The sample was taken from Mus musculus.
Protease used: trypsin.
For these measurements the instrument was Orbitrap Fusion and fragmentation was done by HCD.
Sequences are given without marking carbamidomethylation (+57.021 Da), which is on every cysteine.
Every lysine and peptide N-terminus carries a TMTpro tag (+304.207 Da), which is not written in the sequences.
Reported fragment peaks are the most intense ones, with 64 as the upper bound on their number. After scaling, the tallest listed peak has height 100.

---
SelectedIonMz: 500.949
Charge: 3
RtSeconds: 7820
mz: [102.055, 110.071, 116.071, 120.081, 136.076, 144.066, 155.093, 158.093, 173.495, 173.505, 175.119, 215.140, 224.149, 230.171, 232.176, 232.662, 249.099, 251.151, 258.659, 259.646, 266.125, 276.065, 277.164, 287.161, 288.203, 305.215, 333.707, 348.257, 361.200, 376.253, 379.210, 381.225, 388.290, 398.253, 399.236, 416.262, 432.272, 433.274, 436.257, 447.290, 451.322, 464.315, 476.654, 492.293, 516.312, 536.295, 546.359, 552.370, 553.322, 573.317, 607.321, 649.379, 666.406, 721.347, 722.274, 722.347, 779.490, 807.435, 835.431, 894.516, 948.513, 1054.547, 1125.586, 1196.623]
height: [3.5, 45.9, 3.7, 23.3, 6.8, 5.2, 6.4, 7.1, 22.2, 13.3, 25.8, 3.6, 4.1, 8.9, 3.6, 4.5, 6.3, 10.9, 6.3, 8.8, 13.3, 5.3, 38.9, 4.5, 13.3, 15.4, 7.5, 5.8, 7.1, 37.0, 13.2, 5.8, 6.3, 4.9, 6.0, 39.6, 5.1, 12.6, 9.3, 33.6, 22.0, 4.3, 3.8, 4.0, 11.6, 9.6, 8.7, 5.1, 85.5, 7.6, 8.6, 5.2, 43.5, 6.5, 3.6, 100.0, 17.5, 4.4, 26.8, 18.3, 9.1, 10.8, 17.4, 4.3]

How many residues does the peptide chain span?
Residue count: 10.

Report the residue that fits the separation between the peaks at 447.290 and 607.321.
The interval measures 160.031 and matches cysteine (C) with carbamidomethylation, residue mass 160.031.

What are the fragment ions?
175.119 [y1], 288.203 [y2], 416.262 [y3], 553.322 [y4], 277.164 [y4^2], 666.406 [y5], 333.707 [y5^2], 779.490 [y6], 894.516 [y7], 1054.547 [y8], 1125.586 [y9], 376.253 [b1], 447.290 [b2], 607.321 [b3], 722.347 [b4], 835.431 [b5], 948.513 [b6], 158.093 [y1-17], 398.253 [y3-18], 399.236 [y3-17], 536.295 [y4-17], 649.379 [y5-17], 348.257 [a1], 807.435 [a5], 251.151 [internal LH], 266.125 [internal HQ], 276.065 [internal CD], 379.210 [internal LHQ], 492.293 [internal LLHQ], 110.071 [Imm-H], 305.215 [cleaved tag]

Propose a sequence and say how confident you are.
1) AACDLLHQLR (firm, 99%)

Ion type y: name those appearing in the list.
y1, y2, y3, y4, y5, y6, y7, y8 and y9.

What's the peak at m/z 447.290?
It is b2 at m/z 447.290: the first 2 residues (AA), charge 1+.

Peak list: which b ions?
b1, b2, b3, b4, b5 and b6.